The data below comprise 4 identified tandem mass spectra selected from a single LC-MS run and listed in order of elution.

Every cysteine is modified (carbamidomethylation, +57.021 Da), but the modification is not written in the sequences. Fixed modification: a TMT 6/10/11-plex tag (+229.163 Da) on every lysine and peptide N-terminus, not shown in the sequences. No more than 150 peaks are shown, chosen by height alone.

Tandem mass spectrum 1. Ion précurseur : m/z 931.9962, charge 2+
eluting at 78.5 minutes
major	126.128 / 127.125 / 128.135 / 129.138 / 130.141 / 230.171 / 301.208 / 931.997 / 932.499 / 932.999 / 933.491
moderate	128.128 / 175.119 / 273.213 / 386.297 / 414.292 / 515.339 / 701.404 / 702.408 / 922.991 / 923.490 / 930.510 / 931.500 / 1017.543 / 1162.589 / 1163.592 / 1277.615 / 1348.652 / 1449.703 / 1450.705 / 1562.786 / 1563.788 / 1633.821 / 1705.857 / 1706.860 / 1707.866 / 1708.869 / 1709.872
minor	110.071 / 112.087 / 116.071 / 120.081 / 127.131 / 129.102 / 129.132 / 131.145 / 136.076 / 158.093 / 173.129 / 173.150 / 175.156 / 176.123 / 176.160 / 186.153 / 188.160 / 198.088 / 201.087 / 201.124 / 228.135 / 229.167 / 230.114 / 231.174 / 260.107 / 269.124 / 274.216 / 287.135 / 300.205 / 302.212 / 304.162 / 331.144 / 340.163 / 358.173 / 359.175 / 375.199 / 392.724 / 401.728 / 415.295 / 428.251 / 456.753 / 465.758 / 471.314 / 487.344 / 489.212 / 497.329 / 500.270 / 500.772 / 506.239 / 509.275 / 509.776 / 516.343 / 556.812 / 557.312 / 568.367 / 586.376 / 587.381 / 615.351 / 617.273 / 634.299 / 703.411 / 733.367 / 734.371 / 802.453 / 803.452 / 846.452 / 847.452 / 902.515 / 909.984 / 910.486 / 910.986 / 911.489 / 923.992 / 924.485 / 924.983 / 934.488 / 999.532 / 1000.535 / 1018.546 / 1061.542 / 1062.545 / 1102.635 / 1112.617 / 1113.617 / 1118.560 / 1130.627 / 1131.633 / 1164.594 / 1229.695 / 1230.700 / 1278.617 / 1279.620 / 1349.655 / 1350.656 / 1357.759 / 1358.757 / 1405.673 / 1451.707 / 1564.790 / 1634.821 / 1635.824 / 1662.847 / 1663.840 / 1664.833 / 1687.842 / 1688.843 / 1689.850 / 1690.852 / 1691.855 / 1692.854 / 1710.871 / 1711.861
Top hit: ALTADTQSIVQMAER
Match confidence: 0.99
Mods: only the fixed ones
Peak labels: p++ (932.00) | p++ M+1 (932.50) | p++ M+2 (933.00) | tag reporter (128.14) | tag reporter (129.14) | tag reporter (127.13) | tag reporter (126.13) | tag reporter (130.14) | cleaved tag (230.17) | b1 (301.21) | p++ M+3 (933.49) | y1 (175.12) | b5 (701.40) | b2 (414.29) | y10 (1162.59) | tag reporter (128.13) | a1 (273.21) | y13 (1449.70) | b3 (515.34) | y10 M+1 (1163.59) | y14 (1562.79) | b8 (1017.54) | y12 (1348.65) | y13 M+1 (1450.71) | a2 (386.30) | y14 M+1 (1563.79) | p-H2O++ M+1 (923.49) | p-H2O++ (922.99) | y11 (1277.62) | b5 M+1 (702.41) | b4 (586.38) | y12 M+1 (1349.66) | p-H2O++ M+2 (923.99) | b8 M+1 (1018.55) | internal VQ (228.14) | b8-H2O (999.53) | y6 (733.37) | y5 (634.30) | b9 (1130.63) | b10 (1229.70) | y10 M+2 (1164.59) | y13 M+2 (1451.71) | b1 M+1 (302.21) | b6 (802.45) | b2 M+1 (415.30) | y14 M+2 (1564.79) | y9 (1061.54) | y11 M+1 (1278.62) | y3-NH3 (358.17) | tag reporter (127.13) | y4 (506.24) | b10 M+1 (1230.70) | y3 (375.20) | y12 M+2 (1350.66) | p-H2O++ M+3 (924.49) | b3 M+1 (516.34) | b9 M+1 (1131.63) | imm(R-NH3) (112.09) | b8-H2O M+1 (1000.54) | y2-NH3 (287.14) | y4-NH3 (489.21) | b9-H2O (1112.62) | tag reporter (129.13) | b6 M+1 (803.45) | y2 (304.16) | y5-NH3 (617.27) | y9 M+1 (1062.55) | internal QSIV (428.25) | y7 (846.45) | cleaved tag M+1 (231.17) | a3 (487.34) | internal AE (201.09) | internal SI (201.12) | y1-NH3 (158.09) | internal QM (260.11) | b5 M+2 (703.41) | internal TQ (230.11) | b11 (1357.76) | internal VQM (359.18) | a1 M+1 (274.22) | y11 M+2 (1279.62) | b11 M+1 (1358.76) | a9 (1102.64) | tag reporter (131.15) | b9-H2O M+1 (1113.62) | b4 M+1 (587.38) | b3-H2O (497.33) | y6 M+1 (734.37) | internal QMA (331.14) | y7 M+1 (847.45) | b4-H2O (568.37) | y1 M+1 (176.12) | internal SI-CO (173.13)

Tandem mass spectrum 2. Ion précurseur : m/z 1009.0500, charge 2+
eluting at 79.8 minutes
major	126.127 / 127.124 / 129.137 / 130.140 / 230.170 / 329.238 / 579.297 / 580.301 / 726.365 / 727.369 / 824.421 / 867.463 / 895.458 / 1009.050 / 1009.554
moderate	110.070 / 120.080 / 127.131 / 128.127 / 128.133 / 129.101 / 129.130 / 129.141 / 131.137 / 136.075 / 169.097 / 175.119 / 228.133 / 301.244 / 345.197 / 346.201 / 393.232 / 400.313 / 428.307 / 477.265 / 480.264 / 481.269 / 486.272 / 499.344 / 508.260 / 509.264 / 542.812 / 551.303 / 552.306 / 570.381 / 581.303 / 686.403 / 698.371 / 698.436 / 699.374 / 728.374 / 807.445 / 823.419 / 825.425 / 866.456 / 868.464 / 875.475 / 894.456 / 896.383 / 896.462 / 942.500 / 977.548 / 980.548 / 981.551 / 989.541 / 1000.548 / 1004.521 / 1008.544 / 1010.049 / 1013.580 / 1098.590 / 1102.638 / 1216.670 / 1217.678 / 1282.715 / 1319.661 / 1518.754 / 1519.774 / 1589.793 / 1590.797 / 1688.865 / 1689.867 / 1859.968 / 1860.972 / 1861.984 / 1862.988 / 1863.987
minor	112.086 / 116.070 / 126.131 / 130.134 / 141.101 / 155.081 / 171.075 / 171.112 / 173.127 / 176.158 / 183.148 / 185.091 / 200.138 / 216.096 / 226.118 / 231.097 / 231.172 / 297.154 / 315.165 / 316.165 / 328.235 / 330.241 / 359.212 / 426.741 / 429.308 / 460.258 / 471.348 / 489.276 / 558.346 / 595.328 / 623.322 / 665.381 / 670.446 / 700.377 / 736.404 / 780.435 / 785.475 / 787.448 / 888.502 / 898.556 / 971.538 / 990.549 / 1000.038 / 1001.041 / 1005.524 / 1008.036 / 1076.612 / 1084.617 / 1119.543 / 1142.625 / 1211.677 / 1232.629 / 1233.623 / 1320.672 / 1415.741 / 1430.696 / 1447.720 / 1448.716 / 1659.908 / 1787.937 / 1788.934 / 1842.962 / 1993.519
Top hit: VVAAQSLDELCINSIR
Match confidence: 0.99
Mods: only the fixed ones
Peak labels: p++ M+1 (1009.55) | p++ (1009.05) | cleaved tag (230.17) | tag reporter (129.14) | tag reporter (126.13) | tag reporter (127.12) | b1 (329.24) | tag reporter (130.14) | b2 (428.31) | a1 (301.24) | y15 (1688.87) | b3 (499.34) | tag reporter (129.13) | tag reporter (128.13) | y1 (175.12) | y8 (1004.52) | b4 (570.38) | tag reporter (128.13) | y14 M+1 (1590.80) | y15 M+1 (1689.87) | b5 (698.44) | y14 (1589.79) | y13 (1518.75) | tag reporter (131.14) | tag reporter (127.13) | p-H2O++ M+1 (1000.55) | y11 (1319.66) | y13 M+1 (1519.77) | p++ M+2 (1010.05) | a2 (400.31) | tag reporter (129.14) | b8 (1013.58) | y7 (875.48) | p-H2O++ M+2 (1001.04) | tag reporter (130.13) | y9 (1119.54) | y8 M+1 (1005.52) | y11 M+1 (1320.67) | y12 (1447.72) | b11 (1415.74) | internal INS (315.17) | b6 (785.48) | y12-NH3 (1430.70) | cleaved tag M+1 (231.17) | imm(R-NH3) (112.09) | p-H2O++ (1000.04) | y12 M+1 (1448.72) | b1 M+1 (330.24) | b9 (1142.63) | tag reporter (126.13) | b7 (898.56) | b2 M+1 (429.31) | y10 (1232.63) | y4 (489.28) | internal INS-H2O (297.15) | a5 (670.45) | y10 M+1 (1233.62) | a3 (471.35)

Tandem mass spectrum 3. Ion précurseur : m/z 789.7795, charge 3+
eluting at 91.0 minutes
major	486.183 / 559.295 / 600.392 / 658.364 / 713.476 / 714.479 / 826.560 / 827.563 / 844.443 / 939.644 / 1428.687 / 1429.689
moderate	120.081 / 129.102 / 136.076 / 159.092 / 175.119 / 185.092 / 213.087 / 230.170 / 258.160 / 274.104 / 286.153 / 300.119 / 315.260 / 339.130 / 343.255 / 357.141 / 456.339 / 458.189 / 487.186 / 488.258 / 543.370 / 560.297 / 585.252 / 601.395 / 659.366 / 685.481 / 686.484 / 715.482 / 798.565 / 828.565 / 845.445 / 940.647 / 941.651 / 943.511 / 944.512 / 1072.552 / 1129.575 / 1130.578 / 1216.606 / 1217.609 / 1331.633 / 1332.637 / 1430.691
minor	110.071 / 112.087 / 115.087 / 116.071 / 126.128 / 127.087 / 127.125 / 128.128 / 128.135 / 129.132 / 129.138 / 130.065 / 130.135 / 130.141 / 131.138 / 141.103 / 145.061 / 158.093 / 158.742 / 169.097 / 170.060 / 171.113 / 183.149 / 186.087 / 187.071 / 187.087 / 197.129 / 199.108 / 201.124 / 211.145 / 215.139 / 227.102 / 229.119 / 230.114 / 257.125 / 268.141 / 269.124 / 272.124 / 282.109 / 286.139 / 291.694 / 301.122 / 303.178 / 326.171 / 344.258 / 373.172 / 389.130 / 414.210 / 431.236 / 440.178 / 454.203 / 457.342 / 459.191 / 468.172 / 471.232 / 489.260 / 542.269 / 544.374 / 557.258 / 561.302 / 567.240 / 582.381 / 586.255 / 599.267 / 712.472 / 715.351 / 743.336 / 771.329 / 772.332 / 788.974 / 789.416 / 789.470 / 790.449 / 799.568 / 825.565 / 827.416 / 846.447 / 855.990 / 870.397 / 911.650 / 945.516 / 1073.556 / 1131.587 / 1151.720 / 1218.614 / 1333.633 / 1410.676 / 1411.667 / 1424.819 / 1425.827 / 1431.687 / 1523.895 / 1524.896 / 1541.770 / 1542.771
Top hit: IISGLILPDSGEVWVAGQQR
Match confidence: 0.99
Mods: only the fixed ones
Peak labels: b5 (713.48) | b6 (826.56) | y7 (844.44) | y13 (1428.69) | b7 (939.64) | y5 (559.30) | b4 (600.39) | b5 M+1 (714.48) | b6 M+1 (827.56) | y6 (658.36) | y13 M+1 (1429.69) | internal PDSGE (486.18) | y4 (488.26) | internal PD (213.09) | y7 M+1 (845.45) | b7 M+1 (940.65) | imm(W) (159.09) | a5 (685.48) | y11 (1216.61) | y8 (943.51) | b1 (343.26) | y13 M+2 (1430.69) | internal PDS (300.12) | b2 (456.34) | b4 M+1 (601.40) | y12 (1331.63) | y6 M+1 (659.37) | y8 M+1 (944.51) | y1 (175.12) | y11 M+1 (1217.61) | y5 M+1 (560.30) | internal PDSGEV (585.25) | y10 (1129.58) | cleaved tag (230.17) | internal PD-CO (185.09) | y2-NH3 (286.15) | y12 M+1 (1332.64) | b3 (543.37) | b6 M+2 (828.57) | a6 (798.57) | internal PDSG (357.14) | a5 M+1 (686.48) | b5 M+2 (715.48) | y9 (1072.55) | y10 M+1 (1130.58) | b7 M+2 (941.65) | a1 (315.26) | internal PDSGE M+1 (487.19) | internal SGE (274.10) | tag reporter (130.14) | y7 M+2 (846.45) | tag reporter (129.13) | tag reporter (128.14) | y2 (303.18) | tag reporter (128.13) | y3 (431.24) | tag reporter (126.13) | y4 M+1 (489.26) | tag reporter (129.14) | y11 M+2 (1218.61) | y5-NH3 (542.27) | internal GE (187.07) | a6 M+1 (799.57) | y13-NH3 (1411.67) | tag reporter (131.14) | b12 (1424.82) | y3-NH3 (414.21) | a7 (911.65) | y7-NH3 (827.42) | internal QQ (257.13) | internal LP-CO (183.15) | y9 M+1 (1073.56) | b12 M+1 (1425.83) | internal LPD (326.17) | internal IS (201.12) | y4-NH3 (471.23) | y13-H2O (1410.68) | internal PDS-H2O (282.11) | internal LP (211.15) | internal SGEV (373.17) | internal GL (171.11) | b2 M+1 (457.34) | y14 (1541.77) | internal EV (229.12) | internal SG (145.06) | internal DSGE (389.13) | internal PDSGEV M+1 (586.26) | tag reporter (130.14) | b4-H2O (582.38) | y8 M+2 (945.52) | y13 M+3 (1431.69) | b9 (1151.72) | y1-NH3 (158.09) | y5 M+2 (561.30) | y10 M+2 (1131.59) | b1 M+1 (344.26) | b13 (1523.90) | internal GQ (186.09) | b3 M+1 (544.37) | tag reporter (127.13) | y12 M+2 (1333.63) | imm(R-NH3) (112.09) | internal PDS M+1 (301.12) | b13 M+1 (1524.90) | y14 M+1 (1542.77) | internal GEV (286.14)

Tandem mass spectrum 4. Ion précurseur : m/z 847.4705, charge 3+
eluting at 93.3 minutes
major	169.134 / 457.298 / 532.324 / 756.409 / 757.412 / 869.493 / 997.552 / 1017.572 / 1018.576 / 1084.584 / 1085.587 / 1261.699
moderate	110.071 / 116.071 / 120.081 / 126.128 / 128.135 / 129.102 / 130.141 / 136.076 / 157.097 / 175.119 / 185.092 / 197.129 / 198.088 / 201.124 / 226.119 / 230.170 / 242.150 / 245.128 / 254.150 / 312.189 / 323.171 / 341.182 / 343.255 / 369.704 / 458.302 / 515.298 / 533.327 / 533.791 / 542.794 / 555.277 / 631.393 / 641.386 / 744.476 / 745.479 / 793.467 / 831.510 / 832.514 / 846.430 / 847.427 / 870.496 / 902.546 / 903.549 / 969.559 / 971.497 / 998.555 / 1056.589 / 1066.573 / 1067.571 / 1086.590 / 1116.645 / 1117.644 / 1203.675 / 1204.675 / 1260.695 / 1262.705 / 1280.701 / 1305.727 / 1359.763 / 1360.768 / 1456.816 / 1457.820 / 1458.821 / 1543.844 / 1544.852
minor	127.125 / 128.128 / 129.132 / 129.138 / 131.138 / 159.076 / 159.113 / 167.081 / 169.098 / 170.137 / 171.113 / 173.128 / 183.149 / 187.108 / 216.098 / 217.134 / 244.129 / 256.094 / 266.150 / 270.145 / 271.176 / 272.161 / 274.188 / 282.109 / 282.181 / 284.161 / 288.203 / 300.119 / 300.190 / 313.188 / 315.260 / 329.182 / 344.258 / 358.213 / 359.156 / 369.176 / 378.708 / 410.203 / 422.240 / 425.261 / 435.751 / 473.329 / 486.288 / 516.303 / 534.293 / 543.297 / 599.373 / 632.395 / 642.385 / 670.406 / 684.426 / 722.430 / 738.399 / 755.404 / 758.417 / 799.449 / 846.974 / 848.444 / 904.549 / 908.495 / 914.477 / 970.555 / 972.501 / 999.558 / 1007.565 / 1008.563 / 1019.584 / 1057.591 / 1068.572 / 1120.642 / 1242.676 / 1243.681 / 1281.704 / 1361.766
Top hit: LNPSDIQSPVGSVDASLVPFLR
Match confidence: 0.99
Mods: only the fixed ones
Peak labels: b5 (756.41) | b8 (1084.58) | y4 (532.32) | b5 M+1 (757.41) | b2 (457.30) | y9 (1017.57) | b6 (869.49) | b7 (997.55) | internal PV-CO (169.13) | y12 M+1 (1261.70) | y9 M+1 (1018.58) | b8 M+1 (1085.59) | y12 (1260.70) | y8 (902.55) | y14 M+1 (1457.82) | b7 M+1 (998.56) | b6 M+1 (870.50) | y8 M+1 (903.55) | y1 (175.12) | b8-H2O (1066.57) | y4 M+1 (533.33) | y5 (631.39) | internal PV (197.13) | y7 (831.51) | internal SPVG (341.18) | y14 (1456.82) | imm(F) (120.08) | internal PVG (254.15) | y15 M+1 (1544.85) | cleaved tag (230.17) | y11 M+1 (1204.68) | y4-NH3 (515.30) | y10 M+1 (1117.64) | y10 (1116.65) | b8-H2O M+1 (1067.57) | y11 (1203.68) | internal QS-H2O (198.09) | y7 M+1 (832.51) | b1 (343.26) | a8 (1056.59) | y12 M+2 (1262.71) | internal PS (185.09) | internal VG-CO (129.10) | internal SL (201.12) | y13 (1359.76) | y13 M+1 (1360.77) | b2 M+1 (458.30) | y6 (744.48) | tag reporter (128.14) | b4 (641.39) | internal PF (245.13) | y15 (1543.84) | a7 (969.56) | tag reporter (130.14) | y6 M+1 (745.48) | internal PVGSVD (555.28) | internal VGS-H2O (226.12) | internal IQ (242.15) | tag reporter (126.13) | internal VG (157.10) | b8 M+2 (1086.59) | y14 M+2 (1458.82) | b10 (1280.70) | y5 M+1 (632.40) | internal QS (216.10) | tag reporter (129.14) | internal SPV (284.16) | tag reporter (129.13) | tag reporter (127.13) | b7 M+2 (999.56) | internal SL-CO (173.13) | internal PSD-H2O (282.11) | b10 M+1 (1281.70) | a8 M+1 (1057.59) | b5 M+2 (758.42) | tag reporter (128.13) | internal PV-CO M+1 (170.14) | y4-NH3 M+1 (516.30) | y9 M+2 (1019.58) | internal PSD (300.12) | tag reporter (131.14) | internal SLV (300.19) | y2-NH3 (271.18) | b5-H2O (738.40) | y2 (288.20) | internal GSVD (359.16) | internal PF-CO (217.13) | internal ASL (272.16) | y12-H2O M+1 (1243.68) | a7 M+1 (970.56) | internal SV (187.11) | internal PFL (358.21) | internal VGS (244.13) | internal SV-CO (159.11) | b4 M+1 (642.39) | y8 M+2 (904.55) | y12-H2O (1242.68) | internal AS (159.08) | internal SV-H2O (169.10) | internal PS-H2O (167.08) | b1 M+1 (344.26) | y13 M+2 (1361.77) | internal SLV-H2O (282.18) | b8-H2O M+2 (1068.57) | internal IQS (329.18) | a1 (315.26) | internal SPV-H2O (266.15)
Another precursor seems to contribute: QQLAEDGLVSLSALVNSQGQLVDAPTVHLR, 4+, precursor 847.72. Ions: y3 (425.26) | b2 (486.29) | b3 (599.37) | b4 (670.41) | y6 (722.43) | y7 (793.47) | b5 (799.45) | y8 (908.50) | b6 (914.48) | b7 (971.50) | y9 (1007.57) | y10 (1120.64) | y12 (1305.73)

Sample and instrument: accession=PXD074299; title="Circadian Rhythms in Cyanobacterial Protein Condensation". The specimen is from Synechococcus elongatus PCC 7942 = FACHB-805. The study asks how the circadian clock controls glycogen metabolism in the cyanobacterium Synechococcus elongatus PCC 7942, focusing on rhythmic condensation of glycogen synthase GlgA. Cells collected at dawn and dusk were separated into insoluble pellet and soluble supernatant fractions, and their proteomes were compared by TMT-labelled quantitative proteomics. Sample conditions: strain: PCC 7942; time: dawn; extract: insoluble pellet fraction. Digest: trypsin. Fragment spectra were generated by HCD and measured on Orbitrap Fusion Lumos.